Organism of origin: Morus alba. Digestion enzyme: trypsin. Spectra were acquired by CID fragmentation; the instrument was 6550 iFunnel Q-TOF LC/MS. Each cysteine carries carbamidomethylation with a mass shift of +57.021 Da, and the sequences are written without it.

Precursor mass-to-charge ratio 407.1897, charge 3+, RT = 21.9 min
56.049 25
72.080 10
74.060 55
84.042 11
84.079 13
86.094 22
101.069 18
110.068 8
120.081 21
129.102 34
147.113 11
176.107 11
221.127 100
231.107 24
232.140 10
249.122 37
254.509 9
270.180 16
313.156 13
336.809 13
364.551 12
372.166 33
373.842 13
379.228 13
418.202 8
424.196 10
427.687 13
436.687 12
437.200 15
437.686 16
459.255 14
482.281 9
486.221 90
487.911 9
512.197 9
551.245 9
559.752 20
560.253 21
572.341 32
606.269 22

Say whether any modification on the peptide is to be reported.
No, nothing to report.

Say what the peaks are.
232.140: y2, 418.202: y4, 606.269: y6, 372.166: y7++, 436.687: y8++, 486.221: y9++, 559.752: y10++, 249.122: b2, 437.200: b8++, 427.687: y8-H2O++, 551.245: y10-NH3++, 74.060: a1, 221.127: a2, 72.080: imm V, 120.081: imm F, 560.253: y10++ iso1

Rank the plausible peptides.
#1 TFVEHGMADGR, probability 99%